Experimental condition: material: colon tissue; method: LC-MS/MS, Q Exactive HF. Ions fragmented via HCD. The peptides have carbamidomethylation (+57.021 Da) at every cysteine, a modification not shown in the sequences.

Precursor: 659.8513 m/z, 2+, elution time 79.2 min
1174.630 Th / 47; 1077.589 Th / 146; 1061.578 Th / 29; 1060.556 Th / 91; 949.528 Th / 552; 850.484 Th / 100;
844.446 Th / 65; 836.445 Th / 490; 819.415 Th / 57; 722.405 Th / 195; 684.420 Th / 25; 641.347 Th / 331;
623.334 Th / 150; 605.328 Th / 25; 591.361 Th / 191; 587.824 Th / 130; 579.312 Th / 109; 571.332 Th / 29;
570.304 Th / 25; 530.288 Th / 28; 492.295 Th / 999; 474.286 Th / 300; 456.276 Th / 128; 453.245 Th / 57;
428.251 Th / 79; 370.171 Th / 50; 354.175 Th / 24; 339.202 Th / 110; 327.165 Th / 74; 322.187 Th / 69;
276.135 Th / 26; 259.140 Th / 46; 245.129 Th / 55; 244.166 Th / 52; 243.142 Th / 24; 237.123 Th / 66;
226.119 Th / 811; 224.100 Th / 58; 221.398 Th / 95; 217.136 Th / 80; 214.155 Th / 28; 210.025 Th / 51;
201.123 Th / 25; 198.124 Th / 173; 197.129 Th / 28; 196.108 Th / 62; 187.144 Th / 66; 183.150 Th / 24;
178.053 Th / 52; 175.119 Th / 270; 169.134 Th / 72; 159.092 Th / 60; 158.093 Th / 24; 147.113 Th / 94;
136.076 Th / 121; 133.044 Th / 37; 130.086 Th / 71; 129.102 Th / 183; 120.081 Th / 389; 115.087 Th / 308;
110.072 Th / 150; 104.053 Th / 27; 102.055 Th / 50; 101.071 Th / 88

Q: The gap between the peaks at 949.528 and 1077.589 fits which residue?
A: The distance between the peaks is 128.061, which fits the residue mass of glutamine (Q), 128.059.

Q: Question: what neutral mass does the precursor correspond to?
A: Taking the proton mass 1.00728 off the m/z and then multiplying by 2 gives 1317.688 Da.

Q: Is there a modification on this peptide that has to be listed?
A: None.

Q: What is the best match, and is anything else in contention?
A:
1. GSPQLNMVGLFR (prob. 99%)

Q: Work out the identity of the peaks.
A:
imm(Q) 101.071
imm(M) 104.053
imm(F) 120.081
y1-NH3+ 158.093
y1+ 175.119
int(PQ-CO) 198.124
b3-H2O+ 224.100
int(PQ) 226.119
y2+ 322.187
int(PQL) 339.202
b4+ 370.171
int(PQLN) 453.245
y4-H2O+ 474.286
y4+ 492.295
y10-NH3++ 579.312
y10++ 587.824
y5+ 591.361
y6+ 722.405
y7-NH3+ 819.415
y7+ 836.445
y8+ 949.528
y9-NH3+ 1060.556
y9+ 1077.589
y10+ 1174.630

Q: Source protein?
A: Mitochondrial adenyl nucleotide antiporter SLC25A24 (SLC25A24, Q6NUK1), residues 421 to 432.

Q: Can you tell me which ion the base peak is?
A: Ion y4+ is the peak at m/z 492.295: the last 4 residues (GLFR), charge 1+.